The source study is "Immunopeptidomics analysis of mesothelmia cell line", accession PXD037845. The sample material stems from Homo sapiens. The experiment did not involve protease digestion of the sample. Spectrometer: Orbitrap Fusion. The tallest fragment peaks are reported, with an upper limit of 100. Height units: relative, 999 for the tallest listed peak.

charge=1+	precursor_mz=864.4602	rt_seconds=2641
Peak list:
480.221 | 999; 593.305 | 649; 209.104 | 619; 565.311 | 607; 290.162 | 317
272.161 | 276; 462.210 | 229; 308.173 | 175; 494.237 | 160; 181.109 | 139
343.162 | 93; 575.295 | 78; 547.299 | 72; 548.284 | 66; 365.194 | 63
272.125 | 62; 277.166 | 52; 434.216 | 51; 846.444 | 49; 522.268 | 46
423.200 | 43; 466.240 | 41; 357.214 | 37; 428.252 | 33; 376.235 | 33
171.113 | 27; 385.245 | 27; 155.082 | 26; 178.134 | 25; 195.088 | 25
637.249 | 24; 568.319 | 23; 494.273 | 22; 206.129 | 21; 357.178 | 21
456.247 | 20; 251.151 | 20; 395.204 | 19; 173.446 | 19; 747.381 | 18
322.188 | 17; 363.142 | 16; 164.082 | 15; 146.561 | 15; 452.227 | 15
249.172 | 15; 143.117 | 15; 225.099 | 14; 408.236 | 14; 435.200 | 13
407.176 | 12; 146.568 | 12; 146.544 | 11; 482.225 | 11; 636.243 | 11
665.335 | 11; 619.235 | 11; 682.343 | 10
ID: HAVGDIPGV, 0.99
Formula: C38H61N11O12; Monoisotopic mass: 863.4501 Da; Precursor error: +3.2 ppm; Intensity explained: 75%; Backbone bonds with an ion: 6 of 8; Species: Homo sapiens; Precursor neutral mass: 863.453 Da; Order taken from the database: H1-A2, P7-G8
Peaks accounted for: 143.117 [int. AV-28], 155.082 [int. PG], 171.113 [int. AV], 181.109 [a2], 209.104 [b2], 272.125 [int. VGD], 272.161 [y3], 308.173 [b3], 343.162 [int. AVGD], 365.194 [b4], 385.245 [y4], 452.227 [a5], 462.210 [b5-18], 480.221 [b5], 565.311 [a6], 575.295 [b6-18], 593.305 [b6], 747.381 [b8], 846.444 [precursor-18]